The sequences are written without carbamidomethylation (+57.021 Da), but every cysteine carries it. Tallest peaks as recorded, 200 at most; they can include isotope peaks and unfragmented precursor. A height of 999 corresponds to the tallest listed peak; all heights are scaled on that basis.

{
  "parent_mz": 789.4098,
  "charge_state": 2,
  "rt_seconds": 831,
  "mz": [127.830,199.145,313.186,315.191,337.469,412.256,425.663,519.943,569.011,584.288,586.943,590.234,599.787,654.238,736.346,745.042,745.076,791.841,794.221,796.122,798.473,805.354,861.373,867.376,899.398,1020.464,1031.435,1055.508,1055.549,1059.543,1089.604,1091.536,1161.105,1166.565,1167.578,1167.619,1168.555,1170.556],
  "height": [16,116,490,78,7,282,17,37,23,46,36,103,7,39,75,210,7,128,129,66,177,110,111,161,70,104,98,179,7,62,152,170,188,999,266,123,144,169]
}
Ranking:
1. VVNVPGLYCSGWVK - highly likely
Modified residues: only the fixed ones; Elemental formula: C73H112N18O19S; Calculated mass: 1576.8072 Da; Explained intensity: 44%; Cleavages seen: 5 of 13; Protein match: NADPH:adrenodoxin oxidoreductase, mitochondrial (Fdxr, Q61578); Residues: 390-403; Organism: Mus musculus; Order not fixed by the main ion series: P5-L7, C9-K14
Explained peaks: 1166.57 y10, 313.19 b3, 412.26 b4, 1167.58 y10 isotope, 199.15 b2, 736.35 y6, 899.40 y7

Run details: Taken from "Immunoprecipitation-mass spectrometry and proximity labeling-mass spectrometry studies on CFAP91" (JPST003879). Sample from Mus musculus. The study asks which proteins interact with or lie close to the radial spoke 3 protein CFAP91 in mouse testis and sperm. Testis lysates from wild-type mice and from Cfap91 knockout mice rescued with a CFAP91-BioID2-3xFLAG transgene were immunoprecipitated with anti-FLAG. Sperm from the same genotypes were biotin-labelled and streptavidin pull-downs were analysed by LC-MS/MS. Sample conditions: method: nanoLC-MS/MS, timsTOF Pro. Enzyme: trypsin.